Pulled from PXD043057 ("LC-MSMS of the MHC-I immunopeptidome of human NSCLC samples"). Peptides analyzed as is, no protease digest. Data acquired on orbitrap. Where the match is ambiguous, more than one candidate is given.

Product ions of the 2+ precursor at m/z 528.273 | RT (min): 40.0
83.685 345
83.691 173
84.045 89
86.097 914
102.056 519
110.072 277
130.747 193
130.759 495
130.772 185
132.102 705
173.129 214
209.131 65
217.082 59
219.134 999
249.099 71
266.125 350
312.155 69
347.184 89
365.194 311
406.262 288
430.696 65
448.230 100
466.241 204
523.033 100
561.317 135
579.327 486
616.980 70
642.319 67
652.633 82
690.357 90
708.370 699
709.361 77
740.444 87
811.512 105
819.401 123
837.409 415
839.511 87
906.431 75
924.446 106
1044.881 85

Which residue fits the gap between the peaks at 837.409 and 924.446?
Measured gap 87.037 versus residue mass 87.032: a match to serine (S).

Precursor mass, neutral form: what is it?
Applying (m/z − 1.00728) × 2 yields 1054.531 Da.

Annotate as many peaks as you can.
132.102 y1 | 219.134 y2 | 266.125 b2 | 365.194 b3 | 466.241 b4 | 579.327 b5 | 708.370 b6 | 837.409 b7 | 924.446 b8 | 249.099 b2-NH3 | 347.184 b3-H2O | 448.230 b4-H2O | 561.317 b5-H2O | 690.357 b6-H2O | 819.401 b7-H2O | 906.431 b8-H2O | 217.082 int ES | 84.045 Imm-E-H2O | 86.097 Imm-L/I | 102.056 Imm-E | 110.072 Imm-H

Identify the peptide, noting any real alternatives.
HQVTLEESL, 99%

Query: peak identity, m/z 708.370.
m/z 708.370 is identified as b6, representing the first 6 residues (HQVTLE), charge 1+.